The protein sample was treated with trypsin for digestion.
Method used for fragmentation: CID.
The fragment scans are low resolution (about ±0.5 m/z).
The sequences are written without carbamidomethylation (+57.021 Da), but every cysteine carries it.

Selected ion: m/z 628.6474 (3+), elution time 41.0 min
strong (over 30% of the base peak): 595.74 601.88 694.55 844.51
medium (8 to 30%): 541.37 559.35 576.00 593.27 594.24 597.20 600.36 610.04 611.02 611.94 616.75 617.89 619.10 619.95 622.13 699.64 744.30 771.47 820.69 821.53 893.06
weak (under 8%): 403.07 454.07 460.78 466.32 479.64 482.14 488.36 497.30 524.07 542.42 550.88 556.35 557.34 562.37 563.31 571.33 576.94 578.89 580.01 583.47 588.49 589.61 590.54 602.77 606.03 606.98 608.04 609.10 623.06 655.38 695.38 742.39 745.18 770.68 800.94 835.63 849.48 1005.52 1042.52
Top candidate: VPSNVPALADDCDNLRK
Assignment confidence: very strong
Modified residues: only the fixed ones; Chemical formula: C78H130N24O28S; Calculated monoisotopic mass: 1882.9207 Da; Precursor error: -0.2 ppm; Matched intensity: 28%; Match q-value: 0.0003; Precursor neutral mass: 1882.920 Da
Peak assignments:
mz,ion
497.30,b5
595.74,y16^3+
694.55,y12^2+
744.30,y13^2+
800.94,y14^2+
844.51,y15^2+
849.48,b9
893.06,y16^2+